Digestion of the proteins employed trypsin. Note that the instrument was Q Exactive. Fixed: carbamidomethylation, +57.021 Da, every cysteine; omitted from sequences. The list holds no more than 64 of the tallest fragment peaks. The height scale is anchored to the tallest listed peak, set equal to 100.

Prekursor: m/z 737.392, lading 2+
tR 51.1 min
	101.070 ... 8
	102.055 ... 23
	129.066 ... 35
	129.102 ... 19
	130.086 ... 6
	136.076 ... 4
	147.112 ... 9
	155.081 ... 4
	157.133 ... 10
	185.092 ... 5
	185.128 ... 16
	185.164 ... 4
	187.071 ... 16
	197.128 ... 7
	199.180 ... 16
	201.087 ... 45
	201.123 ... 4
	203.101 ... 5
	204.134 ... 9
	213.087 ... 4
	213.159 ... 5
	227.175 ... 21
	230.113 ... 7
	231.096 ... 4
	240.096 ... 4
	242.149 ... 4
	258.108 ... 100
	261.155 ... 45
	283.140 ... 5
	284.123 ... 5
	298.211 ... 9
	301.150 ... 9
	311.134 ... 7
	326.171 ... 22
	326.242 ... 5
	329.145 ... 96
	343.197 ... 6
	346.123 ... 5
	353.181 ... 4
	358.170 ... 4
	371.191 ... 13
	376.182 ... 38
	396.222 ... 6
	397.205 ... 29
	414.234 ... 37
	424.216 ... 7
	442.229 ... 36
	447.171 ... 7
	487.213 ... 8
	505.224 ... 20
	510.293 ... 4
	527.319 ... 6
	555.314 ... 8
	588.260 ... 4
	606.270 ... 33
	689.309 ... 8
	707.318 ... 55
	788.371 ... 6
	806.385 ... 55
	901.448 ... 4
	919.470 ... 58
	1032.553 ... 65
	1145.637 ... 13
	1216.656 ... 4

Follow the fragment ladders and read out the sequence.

The 2+ precursor ion, m/z 737.392, has neutral mass 1472.769 Da.

Stepping through the y ions from the C-terminus, beginning from water plus a proton (19.018):
y1 147.112: +128.094 = K
y2 204.134: +57.022 = G
y3 261.155: +57.021 = G
y4 376.182: +115.027 = D
y5 505.224: +129.042 = E
y6 606.270: +101.046 = T
y7 707.318: +101.048 = T
y8 806.385: +99.067 = V
y9 919.470: +113.085 = L/I
y10 1032.553: +113.083 = L/I
y11 1145.637: +113.084 = L/I
From the last y ion up to MH+: 328.14 = a gap, left open

b series, reading in from the N-terminus, initial value a proton (1.007):
b 129.066: +128.059 = possibly Q, or A + G
b 258.108: +129.042 = E
b 329.145: +71.037 = A
b 442.229: +113.084 = L/I
b 555.314: +113.085 = L/I

Putting the steps together: {128.059}EALLLVTTEDGGK. This is not a full sequence. Mass does not tell L from I, so L stands for either.

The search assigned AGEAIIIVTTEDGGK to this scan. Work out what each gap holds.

AG weighs 128.059, for the gap of 128.059.
Peptide mass: 1472.772 Da (calculated).

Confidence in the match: secure
Peak identities: a2 101.070; Imm-E 102.055; b2 129.066; y1-H2O 129.102; y1-NH3 130.086; y1 147.112; AI-CO internal 157.133; TT-H2O internal 185.092; AI internal 185.128; IV-CO internal 185.164; GE internal 187.071; II-CO internal 199.180; EA internal 201.087; VT internal 201.123; TT internal 203.101; y2 204.134; TE-H2O internal 213.087; IV internal 213.159; II internal 227.175; a3 230.113; TE internal 231.096; b3-H2O 240.096; b3 258.108; y3 261.155; AII internal 298.211; a4 301.150; b4-H2O 311.134; IIV internal 326.242; b4 329.145; TED internal 346.123; y4-H2O 358.170; GEAI internal 371.191; y4 376.182; a5 414.234; b5-H2O 424.216; b5 442.229; TTED internal 447.171; y5-H2O 487.213; y5 505.224; a6 527.319; b6 555.314; y6-H2O 588.260; y6 606.270; y7-H2O 689.309; y7 707.318; y8-H2O 788.371; y8 806.385; y9 919.470; y10 1032.553; y11 1145.637